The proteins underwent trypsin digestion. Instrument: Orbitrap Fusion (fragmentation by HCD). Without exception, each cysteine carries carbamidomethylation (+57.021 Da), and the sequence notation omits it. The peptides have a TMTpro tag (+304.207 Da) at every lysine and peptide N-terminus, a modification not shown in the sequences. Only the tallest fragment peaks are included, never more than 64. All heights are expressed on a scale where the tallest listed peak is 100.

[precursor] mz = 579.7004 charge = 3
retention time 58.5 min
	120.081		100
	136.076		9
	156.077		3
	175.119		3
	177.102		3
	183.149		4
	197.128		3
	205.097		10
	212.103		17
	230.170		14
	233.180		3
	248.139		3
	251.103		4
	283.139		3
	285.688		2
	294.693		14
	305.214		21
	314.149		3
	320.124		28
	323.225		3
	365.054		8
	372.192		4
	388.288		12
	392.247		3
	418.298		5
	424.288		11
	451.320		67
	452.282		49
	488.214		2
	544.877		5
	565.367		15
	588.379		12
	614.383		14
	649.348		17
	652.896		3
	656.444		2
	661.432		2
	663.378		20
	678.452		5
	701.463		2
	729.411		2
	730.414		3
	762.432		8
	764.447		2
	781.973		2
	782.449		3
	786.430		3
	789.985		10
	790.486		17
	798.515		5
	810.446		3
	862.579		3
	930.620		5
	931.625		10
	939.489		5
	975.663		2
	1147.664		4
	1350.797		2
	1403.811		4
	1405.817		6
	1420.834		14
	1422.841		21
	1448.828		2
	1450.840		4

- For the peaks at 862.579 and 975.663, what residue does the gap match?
  With a residue mass of 113.084, leucine or isoleucine (L/I) matches the gap of 113.084.

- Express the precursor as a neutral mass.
  1736.079 Da, the result of (m/z minus 1.00728) times 3.

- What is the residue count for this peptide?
  Number of residues: 11.

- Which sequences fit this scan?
  SAADIIALARK
Confidence in the match: 99%

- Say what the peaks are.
  305.214 (whole tag) | 392.247 (b1) | 451.320 (y1) | 544.877 (y7^2) | 649.348 (b4) | 661.432 (y3-NH3) | 678.452 (y3) | 762.432 (b5) | 862.579 (y5) | 975.663 (y6)

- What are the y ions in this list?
  y1, y3, y5, y6 and y7.

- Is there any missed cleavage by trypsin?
  1, after R10.

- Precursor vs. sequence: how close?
  With a calculated m/z of 579.7008, the error comes to -0.7 ppm.